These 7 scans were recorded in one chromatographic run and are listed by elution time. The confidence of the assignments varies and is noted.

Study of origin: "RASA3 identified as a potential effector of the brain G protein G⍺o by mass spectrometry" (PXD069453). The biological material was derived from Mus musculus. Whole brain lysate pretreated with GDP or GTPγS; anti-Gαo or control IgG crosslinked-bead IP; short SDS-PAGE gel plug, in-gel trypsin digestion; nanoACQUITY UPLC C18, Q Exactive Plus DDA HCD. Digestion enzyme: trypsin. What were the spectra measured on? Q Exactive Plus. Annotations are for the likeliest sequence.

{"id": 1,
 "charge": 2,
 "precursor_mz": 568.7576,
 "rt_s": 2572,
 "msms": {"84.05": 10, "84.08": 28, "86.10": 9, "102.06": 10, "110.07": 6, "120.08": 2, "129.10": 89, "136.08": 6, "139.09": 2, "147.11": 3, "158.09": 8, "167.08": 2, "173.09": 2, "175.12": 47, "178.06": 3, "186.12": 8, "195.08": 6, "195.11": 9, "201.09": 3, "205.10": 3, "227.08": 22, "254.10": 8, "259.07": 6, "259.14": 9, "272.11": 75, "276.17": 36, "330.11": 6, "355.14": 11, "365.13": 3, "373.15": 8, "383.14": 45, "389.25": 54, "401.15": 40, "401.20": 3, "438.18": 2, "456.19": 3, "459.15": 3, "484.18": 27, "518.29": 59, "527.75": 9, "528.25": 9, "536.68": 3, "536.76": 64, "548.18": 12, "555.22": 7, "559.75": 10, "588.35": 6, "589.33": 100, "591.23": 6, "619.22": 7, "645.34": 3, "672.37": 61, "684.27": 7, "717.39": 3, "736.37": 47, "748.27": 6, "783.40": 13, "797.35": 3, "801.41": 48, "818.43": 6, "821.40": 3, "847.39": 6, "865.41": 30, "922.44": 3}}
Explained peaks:
mz,ion
84.05,imm E-H2O
84.08,imm K-NH3
86.10,imm L/I
102.06,imm E
158.09,y1-NH3
173.09,int AE-CO
175.12,y1
201.09,int AE
254.10,b2-H2O
259.14,y2-NH3
272.11,b2
276.17,y2
373.15,a3
383.14,b3-H2O
389.25,y3
401.15,b3
484.18,b4-CH4SO
518.29,y4
536.76,precursor-CH4SO(2+)
548.18,b4
555.22,b5-CH4SO
559.75,precursor-H2O(2+)
589.33,y5
591.23,a5
619.22,b5
672.37,y6-CH4SO
684.27,b6-CH4SO
736.37,y6
748.27,b6
797.35,b7-CH4SO
801.41,y7-CH4SO
847.39,y7-H2O
865.41,y7
ID: C(+39.99)KEM(+15.99)AELTR - medium, 75% or other - very low, 25%

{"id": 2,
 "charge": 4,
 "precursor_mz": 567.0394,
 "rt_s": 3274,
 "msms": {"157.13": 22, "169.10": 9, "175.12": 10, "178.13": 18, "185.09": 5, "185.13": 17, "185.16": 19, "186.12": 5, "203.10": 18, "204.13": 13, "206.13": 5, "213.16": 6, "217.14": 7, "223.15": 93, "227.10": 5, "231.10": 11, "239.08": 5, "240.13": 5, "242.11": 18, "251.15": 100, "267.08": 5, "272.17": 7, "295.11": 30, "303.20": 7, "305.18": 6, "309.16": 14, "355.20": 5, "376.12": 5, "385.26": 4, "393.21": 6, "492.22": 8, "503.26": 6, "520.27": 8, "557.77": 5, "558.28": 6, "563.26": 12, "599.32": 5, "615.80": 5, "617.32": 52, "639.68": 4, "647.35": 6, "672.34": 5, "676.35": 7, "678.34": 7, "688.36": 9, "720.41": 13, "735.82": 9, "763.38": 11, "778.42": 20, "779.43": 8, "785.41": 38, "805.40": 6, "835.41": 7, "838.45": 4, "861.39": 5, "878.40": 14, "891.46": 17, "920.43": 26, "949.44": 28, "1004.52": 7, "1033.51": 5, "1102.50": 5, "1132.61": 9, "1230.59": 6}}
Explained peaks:
mz,ion
169.10,int PA
185.09,int PS
186.12,y2-H2O
204.13,y2
223.15,a2
227.10,int PE
242.11,int PGS
251.15,b2
305.18,y3
309.16,y7(2+)
355.20,int PEK
393.21,y9(2+)
520.27,y6
599.32,y7-H2O
617.32,y7
672.34,y20(3+)
688.36,y8
785.41,y9
838.45,y17-H2O(2+)
ID: HLPGS(+79.97)PSIRTPEKPAPGSATGK - low, 40% or HLPGSPSIRT(+79.97)PEKPAPGSATGK - very low, 35% or HLPGSPS(+79.97)IRTPEKPAPGSATGK - very low, 10% or other - very low, 15%
Protein: Ankyrin-2 (Ank2, Q8C8R3)

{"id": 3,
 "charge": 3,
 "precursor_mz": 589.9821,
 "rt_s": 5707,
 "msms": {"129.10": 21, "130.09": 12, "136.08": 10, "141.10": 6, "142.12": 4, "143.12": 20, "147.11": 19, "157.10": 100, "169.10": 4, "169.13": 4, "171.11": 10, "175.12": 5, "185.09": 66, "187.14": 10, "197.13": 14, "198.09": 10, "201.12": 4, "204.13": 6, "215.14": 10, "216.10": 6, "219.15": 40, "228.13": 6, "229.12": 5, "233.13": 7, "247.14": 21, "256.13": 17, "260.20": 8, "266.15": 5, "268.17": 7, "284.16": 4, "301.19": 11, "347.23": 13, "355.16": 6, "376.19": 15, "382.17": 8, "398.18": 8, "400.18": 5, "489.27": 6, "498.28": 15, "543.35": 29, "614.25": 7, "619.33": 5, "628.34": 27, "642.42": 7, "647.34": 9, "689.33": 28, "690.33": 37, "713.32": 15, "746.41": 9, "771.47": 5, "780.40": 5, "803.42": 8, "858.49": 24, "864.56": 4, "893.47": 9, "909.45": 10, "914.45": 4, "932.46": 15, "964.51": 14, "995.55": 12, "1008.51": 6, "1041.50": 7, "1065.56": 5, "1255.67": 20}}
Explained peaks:
mz,ion
129.10,y1-H2O
130.09,y1-NH3
136.08,imm Y
143.12,int GI-CO
147.11,y1
157.10,a2
169.13,int VP-CO
171.11,int GI
185.09,b2
197.13,int VP
198.09,int ASG-H2O
201.12,int SL
215.14,y4-NH3(2+)
216.10,int ASG
228.13,a3
229.12,int EV
256.13,b3
260.20,y2
266.15,int PVS-H2O
268.17,int GIP
284.16,int PVS
347.23,y3
382.17,b5-H2O
398.18,int PYH
400.18,b5
489.27,y9-H2O(2+)
498.28,y9(2+)
543.35,y5
614.25,int PYHSE
619.33,y11-H2O(2+)
628.34,y11(2+)
642.42,y6
713.32,int PYHSEV
771.47,y7
858.49,y8
995.55,y9
1255.67,y11
ID: (+26.02)-SAASGIPYHSEVPVSLK - fairly high, 85% or other - very low, 15%
Calculated mass: 1766.9203 Da
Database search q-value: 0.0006
Protein: Spectrin beta chain, non-erythrocytic 1 (Sptbn1, Q62261)

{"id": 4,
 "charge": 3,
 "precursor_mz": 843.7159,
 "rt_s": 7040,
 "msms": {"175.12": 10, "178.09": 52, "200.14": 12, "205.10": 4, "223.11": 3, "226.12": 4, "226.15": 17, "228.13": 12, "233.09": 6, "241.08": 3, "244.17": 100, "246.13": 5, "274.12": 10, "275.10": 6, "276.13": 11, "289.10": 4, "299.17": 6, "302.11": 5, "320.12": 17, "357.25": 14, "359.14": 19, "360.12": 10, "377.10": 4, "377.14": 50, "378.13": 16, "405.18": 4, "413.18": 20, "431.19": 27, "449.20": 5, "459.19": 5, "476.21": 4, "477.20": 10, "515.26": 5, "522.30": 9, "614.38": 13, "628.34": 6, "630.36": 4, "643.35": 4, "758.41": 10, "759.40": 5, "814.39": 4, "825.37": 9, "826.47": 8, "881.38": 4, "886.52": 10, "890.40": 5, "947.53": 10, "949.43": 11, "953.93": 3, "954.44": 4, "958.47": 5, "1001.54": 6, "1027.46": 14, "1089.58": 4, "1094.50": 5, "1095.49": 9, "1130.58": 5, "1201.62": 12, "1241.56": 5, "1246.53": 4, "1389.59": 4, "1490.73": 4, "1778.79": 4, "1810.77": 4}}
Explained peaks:
mz,ion
178.09,a1
226.15,y2-H2O
244.17,y2
276.13,int FQ
289.10,int C(+57.02)Q
302.11,b2-H2O
320.12,b2
357.25,y3
359.14,b3-H2O
360.12,b3-NH3
377.14,b3
405.18,int FQE
459.19,b4-NH3
476.21,b4
630.36,y5
758.41,y7
825.37,y14(2+)
881.38,y15-NH3(2+)
886.52,y8
953.93,y16(2+)
1001.54,y9
1027.46,y17(2+)
1130.58,y10
1201.62,y11
1778.79,y15
ID: (+42.01)-YNGVFQEC(+57.02)C(+57.02)QAEDKGAC(+57.02)LLPK - fairly high, 85% or other - very low, 15%
Formula: C107H165N29O36S3
Calculated mass: 2528.1134 Da
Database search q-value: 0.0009
Protein: Albumin (ALB, P02769)

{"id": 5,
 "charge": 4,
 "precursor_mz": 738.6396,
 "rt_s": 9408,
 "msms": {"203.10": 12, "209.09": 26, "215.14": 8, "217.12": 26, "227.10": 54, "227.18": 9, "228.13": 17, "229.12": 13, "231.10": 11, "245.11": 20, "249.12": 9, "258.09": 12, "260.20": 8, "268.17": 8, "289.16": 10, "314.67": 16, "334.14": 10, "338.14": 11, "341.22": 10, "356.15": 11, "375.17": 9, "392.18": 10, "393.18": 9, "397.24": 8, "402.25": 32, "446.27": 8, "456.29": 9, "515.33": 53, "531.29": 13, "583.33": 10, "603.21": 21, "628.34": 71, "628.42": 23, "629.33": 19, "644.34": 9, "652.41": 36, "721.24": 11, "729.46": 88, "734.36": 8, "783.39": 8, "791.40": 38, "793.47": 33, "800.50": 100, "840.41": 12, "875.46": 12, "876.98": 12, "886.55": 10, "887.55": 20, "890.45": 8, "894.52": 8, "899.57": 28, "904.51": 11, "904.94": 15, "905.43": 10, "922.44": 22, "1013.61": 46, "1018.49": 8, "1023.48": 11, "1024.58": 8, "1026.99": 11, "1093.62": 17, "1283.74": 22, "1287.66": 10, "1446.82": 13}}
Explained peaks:
mz,ion
215.14,int TL
217.12,a2
227.10,b2-H2O
227.18,int LL
228.13,int LN
245.11,b2
249.12,int FT
289.16,y2
341.22,int LLN
356.15,b3-H2O
393.18,int SGFT
402.25,y3
515.33,y4
628.42,y5
729.46,y6
800.50,y7
899.57,y8
1013.61,y9
1026.99,b19(2+)
1093.62,y20(2+)
1283.74,y12
1446.82,y13
ID: (+42.01)-TTESGFTPLHIAAHYGNVNVATLLLNR - low, 40% or other - low, 60%

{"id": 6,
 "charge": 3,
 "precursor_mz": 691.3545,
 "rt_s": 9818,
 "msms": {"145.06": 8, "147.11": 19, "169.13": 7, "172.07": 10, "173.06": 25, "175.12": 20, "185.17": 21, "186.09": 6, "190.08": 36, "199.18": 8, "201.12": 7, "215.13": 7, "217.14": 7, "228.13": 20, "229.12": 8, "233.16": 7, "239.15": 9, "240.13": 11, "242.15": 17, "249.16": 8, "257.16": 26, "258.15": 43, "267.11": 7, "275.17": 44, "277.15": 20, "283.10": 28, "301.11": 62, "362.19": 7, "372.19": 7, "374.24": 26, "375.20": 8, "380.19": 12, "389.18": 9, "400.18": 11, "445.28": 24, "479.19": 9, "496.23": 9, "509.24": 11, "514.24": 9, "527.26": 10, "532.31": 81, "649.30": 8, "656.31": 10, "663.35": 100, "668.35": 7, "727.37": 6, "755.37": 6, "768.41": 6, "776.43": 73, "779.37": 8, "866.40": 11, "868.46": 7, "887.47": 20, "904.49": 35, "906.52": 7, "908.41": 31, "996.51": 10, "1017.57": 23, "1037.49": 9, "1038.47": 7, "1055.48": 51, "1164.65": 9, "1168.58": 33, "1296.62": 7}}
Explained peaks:
mz,ion
145.06,a2
147.11,y1
173.06,b2
186.09,int GQ
201.12,int VE-CO
228.13,int QV
229.12,int VE
242.15,int LQ
257.16,y2-H2O
258.15,y2-NH3
267.11,int HE
275.17,y2
283.10,b3-H2O
301.11,b3
372.19,a4
374.24,y3
380.19,int ELH
400.18,b4
445.28,y4
509.24,int ELHE
527.26,int LHEF
532.31,y5
663.35,y6
776.43,y7
779.37,b7
887.47,y8-NH3
904.49,y8
908.41,b8
1017.57,y9
1055.48,b9
1164.65,y10
1168.58,b10
1296.62,b11
ID: N(+0.98)GQVELHEFLQLMSAVQK - fairly high, 95%
Formula: C91H146N24O29S
Calculated mass: 2071.0408 Da
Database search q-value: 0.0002
Protein: Glycerol-3-phosphate dehydrogenase, mitochondrial (Gpd2, Q64521)

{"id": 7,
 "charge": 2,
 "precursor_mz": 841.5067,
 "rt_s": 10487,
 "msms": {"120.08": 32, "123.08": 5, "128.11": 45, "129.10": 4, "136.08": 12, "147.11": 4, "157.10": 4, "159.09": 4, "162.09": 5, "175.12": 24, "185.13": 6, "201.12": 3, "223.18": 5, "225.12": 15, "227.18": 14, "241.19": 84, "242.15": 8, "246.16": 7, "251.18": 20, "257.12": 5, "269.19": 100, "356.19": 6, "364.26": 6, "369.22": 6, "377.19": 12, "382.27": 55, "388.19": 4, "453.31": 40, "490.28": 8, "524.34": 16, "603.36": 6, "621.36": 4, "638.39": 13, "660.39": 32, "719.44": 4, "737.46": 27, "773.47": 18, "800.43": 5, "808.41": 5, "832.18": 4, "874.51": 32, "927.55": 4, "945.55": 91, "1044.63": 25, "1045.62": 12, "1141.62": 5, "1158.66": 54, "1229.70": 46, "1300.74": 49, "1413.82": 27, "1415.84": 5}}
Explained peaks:
mz,ion
128.11,a1
175.12,y1
185.13,int LA
227.18,int LL
241.19,a2
246.16,y2
251.18,b2-H2O
257.12,int AAN
269.19,b2
356.19,int AANV
364.26,b3-H2O
377.19,y3
382.27,b3
453.31,b4
490.28,y4
524.34,b5
603.36,y5
621.36,b6-NH3
638.39,b6
660.39,y6
737.46,b7
773.47,y7
874.51,y8
927.55,y9-H2O
945.55,y9
1044.63,y10
1158.66,y11
1229.70,y12
1300.74,y13
1413.82,y14
ID: (+42.01)-LLLAANVATLGLLMAR - fairly high, 85% or other - very low, 15%
Formula: C76H136N20O20S
Calculated mass: 1680.9960 Da
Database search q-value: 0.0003
Protein: Neurochondrin (Ncdn, Q9Z0E0)